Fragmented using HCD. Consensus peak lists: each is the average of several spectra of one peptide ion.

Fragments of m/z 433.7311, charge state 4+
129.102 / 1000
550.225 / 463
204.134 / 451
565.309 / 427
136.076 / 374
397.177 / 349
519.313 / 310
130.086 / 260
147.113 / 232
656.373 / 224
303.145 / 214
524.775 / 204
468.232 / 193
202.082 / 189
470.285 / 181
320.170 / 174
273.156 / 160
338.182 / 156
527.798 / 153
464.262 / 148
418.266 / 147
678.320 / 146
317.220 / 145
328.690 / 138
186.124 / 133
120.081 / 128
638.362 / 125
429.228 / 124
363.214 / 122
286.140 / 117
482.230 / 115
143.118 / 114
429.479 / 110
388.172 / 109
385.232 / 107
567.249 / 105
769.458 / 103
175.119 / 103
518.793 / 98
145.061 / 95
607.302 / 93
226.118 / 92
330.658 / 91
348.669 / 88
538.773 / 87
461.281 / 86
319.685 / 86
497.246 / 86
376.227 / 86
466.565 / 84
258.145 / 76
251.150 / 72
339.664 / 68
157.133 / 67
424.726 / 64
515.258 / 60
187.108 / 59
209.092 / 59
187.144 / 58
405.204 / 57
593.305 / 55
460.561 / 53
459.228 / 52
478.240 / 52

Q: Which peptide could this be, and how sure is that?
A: YRN[+0.9840]DKN[+0.9840]GIIHTTIGK
Certainty: very high, 99%
Competing matches: -

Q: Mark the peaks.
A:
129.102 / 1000 y1-H2O
550.225 / 463 b4
204.134 / 451 y2
565.309 / 427 ?
136.076 / 374 imm(Y)
397.177 / 349 b6^2+
519.313 / 310 y5
130.086 / 260 y1-NH3
147.113 / 232 y1
656.373 / 224 y6
303.145 / 214 b2-NH3
524.775 / 204 ?
468.232 / 193 ?
202.082 / 189 ?
470.285 / 181 y9^2+
320.170 / 174 b2
273.156 / 160 ?
338.182 / 156 ?
527.798 / 153 y10^2+
464.262 / 148 ?
418.266 / 147 y4
678.320 / 146 b5
317.220 / 145 y3
328.690 / 138 y6^2+
186.124 / 133 y2-H2O
120.081 / 128 ?
638.362 / 125 y6-H2O
429.228 / 124 precursor-H2O^4+
363.214 / 122 ?
286.140 / 117 N[+0.9840]GI internal
482.230 / 115 b8^2+
143.118 / 114 ?
429.479 / 110 precursor-NH3^4+
388.172 / 109 b6-H2O^2+
385.232 / 107 y7^2+
567.249 / 105 ?
769.458 / 103 y7
175.119 / 103 ?
518.793 / 98 y10-H2O^2+
145.061 / 95 ?
607.302 / 93 b10^2+
226.118 / 92 ?
330.658 / 91 b5-H2O^2+
348.669 / 88 ?
538.773 / 87 b9^2+
461.281 / 86 y9-H2O^2+
319.685 / 86 y6-H2O^2+
497.246 / 86 ?
376.227 / 86 y7-H2O^2+
466.565 / 84 ?
258.145 / 76 ?
251.150 / 72 IH internal
339.664 / 68 b5^2+
157.133 / 67 ?
424.726 / 64 ?
515.258 / 60 RN[+0.9840]DK internal
187.108 / 59 y2-NH3
209.092 / 59 ?
187.144 / 58 ?
405.204 / 57 b10^3+
593.305 / 55 ?
460.561 / 53 ?
459.228 / 52 ?
478.240 / 52 ?

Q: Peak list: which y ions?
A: y1, y2, y3, y4, y5, y6, y7, y9 and y10.

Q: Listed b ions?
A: b2, b4, b5, b6, b8, b9 and b10.

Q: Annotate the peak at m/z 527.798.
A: Ion: y10^2+. m/z: 527.798. Corresponds to the last 10 residues (NGIIHTTIGK), charge 2+.